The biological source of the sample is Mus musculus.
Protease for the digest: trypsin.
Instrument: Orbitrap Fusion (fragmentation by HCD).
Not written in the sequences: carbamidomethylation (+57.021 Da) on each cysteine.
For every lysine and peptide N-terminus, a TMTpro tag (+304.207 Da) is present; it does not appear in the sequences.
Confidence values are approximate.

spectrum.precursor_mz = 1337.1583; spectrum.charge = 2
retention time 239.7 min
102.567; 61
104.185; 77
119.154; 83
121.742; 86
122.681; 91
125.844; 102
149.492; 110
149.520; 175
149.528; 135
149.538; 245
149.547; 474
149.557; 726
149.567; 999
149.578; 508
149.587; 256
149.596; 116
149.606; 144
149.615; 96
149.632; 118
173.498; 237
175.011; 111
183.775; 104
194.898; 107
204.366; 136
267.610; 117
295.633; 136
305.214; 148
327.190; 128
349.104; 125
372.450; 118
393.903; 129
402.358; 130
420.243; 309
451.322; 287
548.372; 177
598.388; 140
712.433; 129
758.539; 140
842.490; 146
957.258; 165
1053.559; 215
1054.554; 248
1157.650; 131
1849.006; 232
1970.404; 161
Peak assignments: {"y1 +K": 451.322, "y2 +F": 598.388, "y3 +N": 712.433, "y6 +PDE": 1053.559, "b1 +D": 420.243, "cleaved tag": 305.214, "y6 iso1": 1054.554}
Suggested sequence: DGTGGMSIYGETFPDENFK (fairly high, 90%)
Elemental formula: C106[13C]14H179N23[15N]4O39S
Calculated mass: 2672.2925 Da
Precursor mass error: +3.6 ppm
Explained intensity: 17%
Protein: Peptidyl-prolyl cis-trans isomerase C (Ppic, P30412)
Organism: Mus musculus
Observed mass: 2672.302 Da
Stretches of unproven order: G2-F13, P14-E16